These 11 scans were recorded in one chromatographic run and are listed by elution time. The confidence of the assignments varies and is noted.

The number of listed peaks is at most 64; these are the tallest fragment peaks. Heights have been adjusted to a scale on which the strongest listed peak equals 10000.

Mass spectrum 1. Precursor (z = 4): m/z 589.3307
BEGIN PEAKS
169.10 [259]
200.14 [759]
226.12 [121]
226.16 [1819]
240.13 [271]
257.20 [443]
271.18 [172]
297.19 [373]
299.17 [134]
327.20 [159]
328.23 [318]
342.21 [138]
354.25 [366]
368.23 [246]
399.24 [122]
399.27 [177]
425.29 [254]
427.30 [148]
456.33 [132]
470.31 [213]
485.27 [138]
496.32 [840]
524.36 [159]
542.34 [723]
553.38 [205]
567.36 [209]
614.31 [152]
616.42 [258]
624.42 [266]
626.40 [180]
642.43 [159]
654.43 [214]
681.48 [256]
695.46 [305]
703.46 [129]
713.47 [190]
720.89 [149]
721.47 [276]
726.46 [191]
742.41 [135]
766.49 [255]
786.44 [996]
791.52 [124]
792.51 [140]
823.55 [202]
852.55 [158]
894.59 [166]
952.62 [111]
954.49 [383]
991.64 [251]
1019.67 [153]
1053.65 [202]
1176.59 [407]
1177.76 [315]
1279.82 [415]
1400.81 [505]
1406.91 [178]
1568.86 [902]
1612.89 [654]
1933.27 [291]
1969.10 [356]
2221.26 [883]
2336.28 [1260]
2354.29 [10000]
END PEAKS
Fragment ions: b5 (485.27); y5-H2O (542.34); b6 (614.31); b13++ (720.89); b7 (742.41); y7 (786.44); b9 (954.49); y12 (1400.81); b14 (1568.86); y14 (1612.89); y17 (1969.10); b20 (2221.26); precursor (2354.29)
Top hit: AGEKVEKPDTKEKKPEAKKVD - 90%
Calculated mass: 2353.2853 Da; Cleavages seen: 8 of 20

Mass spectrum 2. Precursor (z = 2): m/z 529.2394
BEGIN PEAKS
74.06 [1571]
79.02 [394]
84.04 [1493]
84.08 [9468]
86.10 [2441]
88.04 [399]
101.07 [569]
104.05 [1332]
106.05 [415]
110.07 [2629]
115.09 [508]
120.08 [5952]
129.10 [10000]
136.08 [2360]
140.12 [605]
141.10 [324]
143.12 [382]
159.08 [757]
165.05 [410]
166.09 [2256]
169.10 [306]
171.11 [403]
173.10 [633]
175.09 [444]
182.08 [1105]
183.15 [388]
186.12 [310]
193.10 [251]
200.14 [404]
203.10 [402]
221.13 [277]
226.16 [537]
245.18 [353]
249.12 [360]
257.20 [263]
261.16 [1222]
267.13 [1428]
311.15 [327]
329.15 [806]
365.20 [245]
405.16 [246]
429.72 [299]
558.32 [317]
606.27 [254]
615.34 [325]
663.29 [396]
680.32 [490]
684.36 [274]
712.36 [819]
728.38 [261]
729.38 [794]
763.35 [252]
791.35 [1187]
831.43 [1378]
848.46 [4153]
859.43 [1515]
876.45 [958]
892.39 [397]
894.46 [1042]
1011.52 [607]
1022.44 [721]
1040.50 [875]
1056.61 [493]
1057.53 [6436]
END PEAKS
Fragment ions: immonium T (74.06); immonium Q-NH3 (84.04); immonium Q (101.07); immonium F (120.08); b2 (159.08); y1 (166.09); y2-H2O (249.12); y2 (267.13); b6 (606.27); b7 (663.29); a8 (763.35); b8 (791.35); b9 (892.39)
Top hit: SACRTSGQTF - 99%
Calculated mass: 1056.4658 Da; Cleavages seen: 5 of 9
Looks chimeric with: MARKAGNFY (2+, m/z 529.27): y1 (182.08); y2 (329.15); b5 (558.32); b6 (615.34); b7 (729.38); b8 (876.45)

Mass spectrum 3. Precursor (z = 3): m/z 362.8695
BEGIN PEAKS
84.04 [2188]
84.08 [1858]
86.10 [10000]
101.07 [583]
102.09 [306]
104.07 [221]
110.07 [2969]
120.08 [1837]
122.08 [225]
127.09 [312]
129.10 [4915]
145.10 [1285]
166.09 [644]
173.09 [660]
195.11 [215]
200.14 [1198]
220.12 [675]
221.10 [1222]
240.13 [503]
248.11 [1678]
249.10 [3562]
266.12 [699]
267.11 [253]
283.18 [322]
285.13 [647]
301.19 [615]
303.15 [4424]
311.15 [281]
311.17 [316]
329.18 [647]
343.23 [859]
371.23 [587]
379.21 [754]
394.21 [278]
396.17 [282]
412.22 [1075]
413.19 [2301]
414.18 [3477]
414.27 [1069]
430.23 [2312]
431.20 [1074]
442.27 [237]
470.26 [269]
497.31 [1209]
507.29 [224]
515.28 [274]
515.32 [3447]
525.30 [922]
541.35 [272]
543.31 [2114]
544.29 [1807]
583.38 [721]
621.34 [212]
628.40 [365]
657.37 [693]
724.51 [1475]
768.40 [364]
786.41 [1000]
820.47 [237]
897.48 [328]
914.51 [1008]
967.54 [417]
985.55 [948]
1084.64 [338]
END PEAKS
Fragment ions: immonium E-H2O (84.04); immonium K-NH3 (84.08); immonium L/I (86.10); immonium Q (101.07); immonium H (110.07); immonium F (120.08); a2 (145.10); y1 (166.09); b2 (173.09); int(AK) (200.14); int(QH) (266.12); b3-H2O (283.18); y2-H2O (285.13); b3 (301.19); y2 (303.15); int(AKE-H2O) (311.17); int(AKE) (329.18); int(KEI) (371.23); int(IQH) (379.21); b4-H2O (412.22); y3-H2O (413.19); y3-NH3 (414.18); b4 (430.23); y3 (431.20); int(AKEI) (442.27); a5 (515.32); b5-H2O (525.30); b5 (543.31); y4 (544.29); y5 (657.37); y6-H2O (768.40); y6 (786.41); y7-NH3 (897.48); y7 (914.51); y8-H2O (967.54); y8 (985.55)
Top hit: TAKEIIQHF - 99%
Calculated mass: 1085.5869 Da; Cleavages seen: 8 of 8

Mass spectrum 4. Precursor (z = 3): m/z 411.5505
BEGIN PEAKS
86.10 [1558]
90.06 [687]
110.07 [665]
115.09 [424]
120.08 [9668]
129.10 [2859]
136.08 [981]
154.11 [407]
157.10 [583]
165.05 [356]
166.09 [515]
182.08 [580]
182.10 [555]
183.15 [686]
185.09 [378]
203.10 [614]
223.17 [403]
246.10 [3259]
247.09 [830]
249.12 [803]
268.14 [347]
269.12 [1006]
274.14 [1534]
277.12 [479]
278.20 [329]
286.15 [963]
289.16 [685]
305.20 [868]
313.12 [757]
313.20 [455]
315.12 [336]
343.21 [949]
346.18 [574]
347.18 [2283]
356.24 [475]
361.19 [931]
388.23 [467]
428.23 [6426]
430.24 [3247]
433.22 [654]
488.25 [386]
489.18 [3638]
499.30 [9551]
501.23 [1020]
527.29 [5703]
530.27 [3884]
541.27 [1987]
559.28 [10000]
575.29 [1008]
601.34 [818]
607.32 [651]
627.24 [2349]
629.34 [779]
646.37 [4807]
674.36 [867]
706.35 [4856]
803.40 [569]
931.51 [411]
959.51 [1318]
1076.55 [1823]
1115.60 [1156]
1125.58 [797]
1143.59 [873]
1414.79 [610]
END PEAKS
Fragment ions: y1 (90.06); immonium F (120.08); a2 (129.10); b2 (157.10); int(PS) (185.09); int(FE-CO) (249.12); int(ER-H2O) (268.14); y3 (274.14); int(FE) (277.12); int(ER) (286.15); b3 (313.20); b4 (428.23); y4 (430.24); int(FER) (433.22); a5 (499.30); b5 (527.29); int(FERP) (530.27); y5-H2O (541.27); y5 (559.28); a6 (646.37); b6 (674.36); y6 (706.35); b7 (803.40); a8 (931.51); b8 (959.51); y9 (1076.55); a10 (1115.60); b10-H2O (1125.58); b10 (1143.59)
Top hit: GVRDVFERPSA - 99%
Calculated mass: 1231.6309 Da; Cleavages seen: 8 of 10

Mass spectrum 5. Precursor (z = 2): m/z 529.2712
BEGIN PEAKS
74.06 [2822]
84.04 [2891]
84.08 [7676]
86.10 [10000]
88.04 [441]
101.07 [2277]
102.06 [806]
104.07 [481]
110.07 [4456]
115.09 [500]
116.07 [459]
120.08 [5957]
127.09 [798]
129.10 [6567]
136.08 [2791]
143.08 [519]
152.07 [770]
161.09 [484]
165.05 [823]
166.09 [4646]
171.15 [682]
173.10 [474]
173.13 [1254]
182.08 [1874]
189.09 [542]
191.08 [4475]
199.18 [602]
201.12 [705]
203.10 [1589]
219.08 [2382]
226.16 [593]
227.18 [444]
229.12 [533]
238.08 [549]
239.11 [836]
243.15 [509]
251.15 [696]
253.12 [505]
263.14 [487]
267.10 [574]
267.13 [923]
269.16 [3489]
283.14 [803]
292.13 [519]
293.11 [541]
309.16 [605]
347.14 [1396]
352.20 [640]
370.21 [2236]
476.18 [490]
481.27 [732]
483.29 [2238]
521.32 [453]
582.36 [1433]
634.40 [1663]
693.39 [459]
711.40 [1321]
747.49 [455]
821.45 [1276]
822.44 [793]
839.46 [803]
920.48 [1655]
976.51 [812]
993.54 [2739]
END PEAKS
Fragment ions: immonium T (74.06); immonium E-H2O (84.04); immonium L/I (86.10); immonium Q (101.07); immonium E (102.06); immonium H (110.07); a2 (191.08); b2 (219.08); y2-H2O (251.15); y2 (269.16); b3-CH4SO (283.14); b3 (347.14); y3-H2O (352.20); y3 (370.21); b4 (476.18); y4 (483.29); y5 (582.36); y6-H2O (693.39); y6 (711.40); y7-H2O (821.45); y7-NH3 (822.44); y7 (839.46)
Top hit: M(+15.99)AQEVLTHL - 99%
Calculated mass: 1056.5274 Da; Cleavages seen: 6 of 8

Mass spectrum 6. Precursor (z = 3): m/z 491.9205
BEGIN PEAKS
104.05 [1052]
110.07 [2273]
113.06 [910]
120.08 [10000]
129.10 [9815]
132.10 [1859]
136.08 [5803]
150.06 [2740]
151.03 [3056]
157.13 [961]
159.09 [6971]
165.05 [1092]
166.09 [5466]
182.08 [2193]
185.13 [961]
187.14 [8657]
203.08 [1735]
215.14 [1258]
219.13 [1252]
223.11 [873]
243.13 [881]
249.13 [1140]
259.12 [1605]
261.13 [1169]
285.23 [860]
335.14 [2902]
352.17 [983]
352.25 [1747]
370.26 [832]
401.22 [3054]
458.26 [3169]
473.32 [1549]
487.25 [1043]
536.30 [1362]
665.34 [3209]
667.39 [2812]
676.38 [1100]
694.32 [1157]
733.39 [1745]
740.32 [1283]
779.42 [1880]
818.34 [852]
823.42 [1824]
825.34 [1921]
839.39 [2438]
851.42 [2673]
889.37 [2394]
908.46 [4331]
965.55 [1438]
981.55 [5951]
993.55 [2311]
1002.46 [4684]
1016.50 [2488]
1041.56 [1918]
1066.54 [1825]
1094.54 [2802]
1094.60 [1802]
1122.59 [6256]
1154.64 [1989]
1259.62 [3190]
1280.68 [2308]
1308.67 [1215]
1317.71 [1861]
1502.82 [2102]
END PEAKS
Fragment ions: immonium H (110.07); immonium F (120.08); immonium W (159.09); y1 (166.09); a2 (187.14); b2 (215.14); y2 (352.17); b4 (458.26); int(IREH) (536.30); a8 (965.55); b8 (993.55); y7 (1016.50); a9 (1094.60); b9 (1122.59); y9 (1259.62); a10 (1280.68); b10 (1308.67)
Top hit: TIKDIREHEWF - 99%
Calculated mass: 1472.7412 Da; Cleavages seen: 5 of 10
Looks chimeric with: KFWGKYLYEIARRHP (4+, m/z 491.77): y8 (1041.56); y9 (1154.64); y10 (1317.71); y12 (1502.82)

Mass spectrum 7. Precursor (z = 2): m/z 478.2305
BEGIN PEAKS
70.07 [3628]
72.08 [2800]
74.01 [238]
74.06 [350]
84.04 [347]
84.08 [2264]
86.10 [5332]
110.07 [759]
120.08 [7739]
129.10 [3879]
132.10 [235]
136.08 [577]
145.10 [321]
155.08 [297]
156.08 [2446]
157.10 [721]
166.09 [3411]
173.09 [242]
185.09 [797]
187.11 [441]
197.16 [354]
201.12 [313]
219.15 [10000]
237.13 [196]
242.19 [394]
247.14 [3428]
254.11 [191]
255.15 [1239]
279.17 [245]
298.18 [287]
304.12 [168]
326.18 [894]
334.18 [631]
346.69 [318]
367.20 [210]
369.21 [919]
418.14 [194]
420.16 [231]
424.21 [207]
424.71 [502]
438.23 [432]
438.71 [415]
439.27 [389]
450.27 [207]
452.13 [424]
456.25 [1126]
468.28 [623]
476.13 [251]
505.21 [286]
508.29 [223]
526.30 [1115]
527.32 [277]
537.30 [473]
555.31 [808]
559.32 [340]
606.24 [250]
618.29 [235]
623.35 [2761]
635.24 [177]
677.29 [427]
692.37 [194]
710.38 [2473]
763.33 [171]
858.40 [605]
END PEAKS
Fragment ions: a1 (74.06); immonium K-NH3 (84.08); immonium L/I (86.10); immonium F (120.08); a2 (145.10); b2-H2O (155.08); y1 (166.09); b2 (173.09); y2 (279.17); b7 (677.29)
Top hit: TAKDASCLF - 80%
Looks chimeric with: FVSPSLAVH (2+, m/z 478.76): y1 (156.08); b2 (247.14); y2 (255.15); y3 (326.18); b3 (334.18); y4 (439.27); y5 (526.30); y6 (623.35); y7 (710.38)

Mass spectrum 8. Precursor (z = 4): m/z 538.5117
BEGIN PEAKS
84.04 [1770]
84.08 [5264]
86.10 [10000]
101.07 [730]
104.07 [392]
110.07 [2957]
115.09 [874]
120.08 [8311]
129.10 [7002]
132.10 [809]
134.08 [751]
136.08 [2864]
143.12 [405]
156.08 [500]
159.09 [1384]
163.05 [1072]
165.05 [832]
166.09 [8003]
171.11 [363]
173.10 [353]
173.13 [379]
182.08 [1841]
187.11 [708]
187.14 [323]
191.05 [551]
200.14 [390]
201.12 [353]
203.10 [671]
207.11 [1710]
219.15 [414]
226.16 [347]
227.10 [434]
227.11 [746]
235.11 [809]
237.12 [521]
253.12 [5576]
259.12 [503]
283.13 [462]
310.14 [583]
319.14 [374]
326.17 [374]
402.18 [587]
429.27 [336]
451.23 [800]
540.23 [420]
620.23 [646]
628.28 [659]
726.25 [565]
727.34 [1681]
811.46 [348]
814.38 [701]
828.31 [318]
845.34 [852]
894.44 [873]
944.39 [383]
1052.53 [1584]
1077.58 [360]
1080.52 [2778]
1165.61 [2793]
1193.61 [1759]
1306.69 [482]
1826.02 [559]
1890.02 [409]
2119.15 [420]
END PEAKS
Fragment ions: immonium E-H2O (84.04); immonium K-NH3 (84.08); immonium L/I (86.10); immonium Q (101.07); immonium H (110.07); immonium Y (136.08); immonium W (159.09); b2-NH3 (227.10); y2 (227.11); y5 (620.23); y7-NH3 (828.31); y7 (845.34); b7 (894.44); a8 (1052.53); b8 (1080.52); a9 (1165.61); b9 (1193.61); b10 (1306.69)
Top hit: DKDEIRHWILPQDYDHA - 90%
Calculated mass: 2150.0181 Da; Cleavages seen: 6 of 16

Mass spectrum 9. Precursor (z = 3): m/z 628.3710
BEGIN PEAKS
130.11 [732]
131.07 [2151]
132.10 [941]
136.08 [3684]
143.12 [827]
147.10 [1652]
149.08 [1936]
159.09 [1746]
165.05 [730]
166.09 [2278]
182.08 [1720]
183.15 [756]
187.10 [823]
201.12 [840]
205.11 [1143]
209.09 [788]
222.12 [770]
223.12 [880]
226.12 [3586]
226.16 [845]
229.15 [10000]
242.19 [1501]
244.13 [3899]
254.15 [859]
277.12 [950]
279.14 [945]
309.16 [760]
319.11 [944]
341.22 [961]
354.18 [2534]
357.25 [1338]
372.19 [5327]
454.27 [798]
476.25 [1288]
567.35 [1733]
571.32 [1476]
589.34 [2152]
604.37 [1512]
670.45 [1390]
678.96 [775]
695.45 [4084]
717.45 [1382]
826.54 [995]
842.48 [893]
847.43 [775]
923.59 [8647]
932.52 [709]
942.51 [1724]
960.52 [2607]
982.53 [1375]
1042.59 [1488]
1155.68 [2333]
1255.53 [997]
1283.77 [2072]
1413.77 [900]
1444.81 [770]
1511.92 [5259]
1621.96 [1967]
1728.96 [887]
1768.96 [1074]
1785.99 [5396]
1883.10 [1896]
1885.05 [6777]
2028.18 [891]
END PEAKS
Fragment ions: y1 (132.10); immonium Y (136.08); int(SL) (201.12); b2-H2O (226.12); int(KP) (226.16); y2 (229.15); int(KL) (242.19); b2 (244.13); int(PGV) (254.15); b3-H2O (354.18); y3 (357.25); b3 (372.19); int(PGVSL) (454.27); int(PYSK) (476.25); int(PGVSLL) (567.35); int(PYSKL) (589.34); y6 (670.45); y8 (826.54); b7 (847.43); y9 (923.59); a8 (932.52); b8-H2O (942.51); b8 (960.52); b13 (1413.77); y14 (1511.92); y15-H2O (1621.96); precursor (1883.10)
Top hit: DKQPYSKLPGVSLLKPL - 99%
Calculated mass: 1882.0928 Da; Cleavages seen: 10 of 16

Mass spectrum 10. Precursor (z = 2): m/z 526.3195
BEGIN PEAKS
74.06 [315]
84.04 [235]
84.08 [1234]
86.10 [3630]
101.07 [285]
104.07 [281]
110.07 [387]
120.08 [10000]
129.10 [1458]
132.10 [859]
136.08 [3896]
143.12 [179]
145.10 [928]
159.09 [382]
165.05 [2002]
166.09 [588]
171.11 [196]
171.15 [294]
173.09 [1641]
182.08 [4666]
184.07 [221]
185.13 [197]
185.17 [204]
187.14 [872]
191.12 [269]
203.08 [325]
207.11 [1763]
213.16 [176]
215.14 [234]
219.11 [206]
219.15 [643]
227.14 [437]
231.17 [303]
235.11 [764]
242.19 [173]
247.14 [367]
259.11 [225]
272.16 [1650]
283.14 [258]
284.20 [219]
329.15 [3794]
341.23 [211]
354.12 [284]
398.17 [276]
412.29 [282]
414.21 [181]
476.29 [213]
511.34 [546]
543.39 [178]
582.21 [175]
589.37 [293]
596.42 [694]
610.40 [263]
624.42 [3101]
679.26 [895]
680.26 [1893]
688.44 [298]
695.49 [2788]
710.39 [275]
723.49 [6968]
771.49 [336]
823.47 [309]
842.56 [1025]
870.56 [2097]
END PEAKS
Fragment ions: immonium L/I (86.10); immonium F (120.08); immonium Y (136.08); int(VA-CO) (143.12); int(VA) (171.11); y1 (182.08); b2 (185.13); int(LV-CO) (185.17); int(LV) (213.16); int(VF-CO) (219.15); int(VF) (247.14); int(VAL) (284.20); y2 (329.15); b3 (341.23); b5 (511.34); a6 (596.42); b6 (624.42); a7 (695.49); b7 (723.49); a8 (842.56); b8 (870.56)
Top hit: LARVALVFY - 99%
Calculated mass: 1050.6226 Da; Cleavages seen: 6 of 8

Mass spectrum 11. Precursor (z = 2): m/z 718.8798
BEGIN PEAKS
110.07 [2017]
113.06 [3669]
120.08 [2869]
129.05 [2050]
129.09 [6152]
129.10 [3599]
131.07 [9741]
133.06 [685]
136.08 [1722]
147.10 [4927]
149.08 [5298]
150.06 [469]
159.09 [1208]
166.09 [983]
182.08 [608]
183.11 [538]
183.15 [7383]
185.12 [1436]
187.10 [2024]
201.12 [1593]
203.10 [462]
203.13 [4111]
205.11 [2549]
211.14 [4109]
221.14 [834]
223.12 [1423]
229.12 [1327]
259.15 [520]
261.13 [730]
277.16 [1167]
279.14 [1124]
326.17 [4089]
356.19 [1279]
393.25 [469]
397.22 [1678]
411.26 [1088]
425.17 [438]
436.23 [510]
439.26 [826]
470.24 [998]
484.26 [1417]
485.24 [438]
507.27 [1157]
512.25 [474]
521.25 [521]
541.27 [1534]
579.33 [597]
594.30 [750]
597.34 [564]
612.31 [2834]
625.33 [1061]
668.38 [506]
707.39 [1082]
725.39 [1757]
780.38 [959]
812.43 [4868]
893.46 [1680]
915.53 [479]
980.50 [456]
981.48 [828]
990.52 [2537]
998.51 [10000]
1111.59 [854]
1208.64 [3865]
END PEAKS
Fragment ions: immonium H (110.07); immonium W (159.09); a2 (201.12); b2 (229.12); b3 (326.17); y3 (356.19); int(PIW) (397.22); a4 (411.26); int(ANHL) (436.23); b4 (439.26); y4 (470.24); int(PIWS) (484.26); int(DPIW) (512.25); y5 (541.27); y6-H2O (594.30); a5 (597.34); y6 (612.31); b5 (625.33); int(PIWSLA) (668.38); y7-H2O (707.39); y7 (725.39); y8 (812.43); y9-H2O (980.50); y9-NH3 (981.48); y9 (998.51); y10 (1111.59); y11 (1208.64)
Top hit: IDPIWSLAANHLS - 99%
Calculated mass: 1435.7460 Da; Cleavages seen: 9 of 12

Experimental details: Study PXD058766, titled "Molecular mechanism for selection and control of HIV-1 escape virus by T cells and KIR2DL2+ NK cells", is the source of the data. Species listed for the study: Homo sapiens and Human immunodeficiency virus 1. The study examines how HLA-C*12:02-restricted CD8+ T cells select an HIV-1 Pol escape mutant (PolV472A) and how KIR2DL2+ NK cells recognise cells infected with it. HLA class I immunopeptidomes were profiled from CD4.221-C*12:02 cells infected with wild-type NL4-3 or the PolV472A mutant virus, each sample split into odd and even HPLC fraction pools. The sample: strain: CD4.221-C*12:02; material: B lymphoblastoid cells; treatment: HIV-1 NL4-3 PolV472A infection; genotype: virus Pol V472A mutant; time: 3 days post infection; extract: HLA class I peptides (W6/32 immunoprecipitation); fraction: even fraction pool. The samples were not digested with a protease. Acquired on Q Exactive HF.